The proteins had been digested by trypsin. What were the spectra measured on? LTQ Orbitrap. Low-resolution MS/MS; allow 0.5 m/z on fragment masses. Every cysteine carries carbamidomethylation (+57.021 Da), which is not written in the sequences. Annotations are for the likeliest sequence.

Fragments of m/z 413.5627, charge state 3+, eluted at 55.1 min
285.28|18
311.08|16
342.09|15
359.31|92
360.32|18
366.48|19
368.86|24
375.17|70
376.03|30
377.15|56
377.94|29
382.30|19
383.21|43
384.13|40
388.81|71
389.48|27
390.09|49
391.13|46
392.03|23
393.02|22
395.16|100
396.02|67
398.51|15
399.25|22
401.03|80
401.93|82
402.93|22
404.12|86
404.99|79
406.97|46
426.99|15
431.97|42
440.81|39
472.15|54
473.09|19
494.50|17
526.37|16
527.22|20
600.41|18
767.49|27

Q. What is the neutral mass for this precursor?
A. Subtract 1.00728 from the m/z and multiply the result by 3: 1237.666 Da.

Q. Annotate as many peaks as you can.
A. [(359.31, "y3"), (401.03, "y7(2+)"), (472.15, "y4"), (440.81, "b8(2+)"), (767.49, "b7"), (473.09, "y4 13C"), (360.32, "y3 13C"), (600.41, "y5"), (526.37, "b5")]

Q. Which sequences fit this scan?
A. TSHLSLQIPDK
How sure: 0.98

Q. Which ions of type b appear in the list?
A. b5, b7 and b8.